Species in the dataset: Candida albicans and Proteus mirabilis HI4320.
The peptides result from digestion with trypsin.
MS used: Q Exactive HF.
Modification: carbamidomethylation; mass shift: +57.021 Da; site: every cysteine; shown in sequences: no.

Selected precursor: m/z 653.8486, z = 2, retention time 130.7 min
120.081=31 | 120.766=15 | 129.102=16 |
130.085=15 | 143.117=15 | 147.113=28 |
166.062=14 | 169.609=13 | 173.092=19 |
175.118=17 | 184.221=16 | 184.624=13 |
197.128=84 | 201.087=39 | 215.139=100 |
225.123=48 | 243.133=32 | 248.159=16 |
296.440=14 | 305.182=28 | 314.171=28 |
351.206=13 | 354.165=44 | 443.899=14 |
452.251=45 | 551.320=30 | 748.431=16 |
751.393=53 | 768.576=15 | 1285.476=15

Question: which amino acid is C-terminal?
Lysine (K)

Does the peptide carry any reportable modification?
No.

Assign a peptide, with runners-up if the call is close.
- ELEAIAEVFGTK (prob. 99%)

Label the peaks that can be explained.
[(147.113, "y1"), (248.159, "y2"), (305.182, "y3"), (452.251, "y4"), (551.320, "y5"), (751.393, "y7"), (243.133, "b2"), (129.102, "y1-H2O"), (130.085, "y1-NH3"), (225.123, "b2-H2O"), (354.165, "b3-H2O"), (215.139, "a2"), (173.092, "internal EA-CO"), (201.087, "internal EA"), (314.171, "internal LEA"), (120.081, "imm. F")]

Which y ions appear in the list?
y1, y2, y3, y4, y5 and y7.

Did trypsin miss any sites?
Zero.

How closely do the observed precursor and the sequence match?
+0.8 ppm, based on a calculated m/z of 653.8481.